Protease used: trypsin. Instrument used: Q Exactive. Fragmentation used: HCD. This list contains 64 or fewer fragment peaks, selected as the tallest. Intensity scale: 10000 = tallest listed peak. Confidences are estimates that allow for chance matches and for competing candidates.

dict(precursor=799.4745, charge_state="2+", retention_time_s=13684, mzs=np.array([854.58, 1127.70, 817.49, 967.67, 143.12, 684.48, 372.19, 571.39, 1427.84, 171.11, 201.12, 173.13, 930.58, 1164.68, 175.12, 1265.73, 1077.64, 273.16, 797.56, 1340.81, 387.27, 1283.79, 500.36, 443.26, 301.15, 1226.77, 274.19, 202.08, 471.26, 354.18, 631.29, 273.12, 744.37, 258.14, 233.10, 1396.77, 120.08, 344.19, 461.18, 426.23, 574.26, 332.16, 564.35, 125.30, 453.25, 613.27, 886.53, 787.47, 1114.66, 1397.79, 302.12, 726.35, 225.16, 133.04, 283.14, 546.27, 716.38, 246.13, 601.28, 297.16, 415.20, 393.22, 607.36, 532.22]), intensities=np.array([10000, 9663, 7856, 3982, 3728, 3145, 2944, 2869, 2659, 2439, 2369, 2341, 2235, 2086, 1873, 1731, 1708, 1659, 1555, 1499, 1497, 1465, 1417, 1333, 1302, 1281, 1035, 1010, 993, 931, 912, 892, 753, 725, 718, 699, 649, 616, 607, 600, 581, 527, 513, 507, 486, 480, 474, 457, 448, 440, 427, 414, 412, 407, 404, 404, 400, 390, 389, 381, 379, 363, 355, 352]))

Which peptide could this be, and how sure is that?
AVSGGVC[+57.0215]LGLLALLVR
Confidence in the match: confident, 99%

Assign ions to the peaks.
- 854.58: y8
- 1127.70: y10
- 967.67: y9
- 143.12: a2
- 684.48: y6
- 372.19: b5
- 571.39: y5
- 1427.84: y14
- 171.11: b2
- 175.12: y1
- 797.56: y7
- 1340.81: y13
- 387.27: y3
- 1283.79: y12
- 500.36: y4
- 443.26: a6
- 301.15: int VSGG
- 1226.77: y11
- 274.19: y2
- 202.08: int SGG
- 471.26: b6
- 354.18: b5-H2O
- 631.29: b7
- 744.37: b8
- 258.14: b3
- 344.19: a5
- 564.35: y10++
- 453.25: b6-H2O
- 613.27: b7-H2O
- 726.35: b8-H2O
- 133.04: immonium C(cam)
- 716.38: a8
- 297.16: b4-H2O

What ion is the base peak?
Ion y8 is the peak at m/z 854.58: the last 8 residues (GLLALLVR), charge 1+.

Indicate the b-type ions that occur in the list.
b2, b3, b5, b6, b7 and b8.

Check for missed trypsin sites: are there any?
Zero missed sites.